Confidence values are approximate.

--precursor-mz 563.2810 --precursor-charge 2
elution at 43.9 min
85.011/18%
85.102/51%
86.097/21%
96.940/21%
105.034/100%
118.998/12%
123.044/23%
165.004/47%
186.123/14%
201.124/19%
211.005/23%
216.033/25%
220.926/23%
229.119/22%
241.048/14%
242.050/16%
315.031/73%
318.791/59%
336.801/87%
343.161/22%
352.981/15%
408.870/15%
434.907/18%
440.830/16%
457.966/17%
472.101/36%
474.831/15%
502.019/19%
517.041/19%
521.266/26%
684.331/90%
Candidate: VENVYTSTGR (0.90)
PTMs: none; Chemical formula: C47H76N14O18; Error: +1.1 ppm; Matched intensity: 18%; Bonds covered: 4 of 9; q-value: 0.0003
Marked peaks: 201.124 [a2+], 229.119 [b2+], 343.161 [b3+], 521.266 [y5+], 684.331 [y6+]

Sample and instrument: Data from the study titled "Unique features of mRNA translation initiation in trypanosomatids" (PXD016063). The study's record names Leishmania tarentolae and Trypanosoma cruzi strain CL Brener. The sample was digested using trypsin. The peptides were measured on Q Exactive.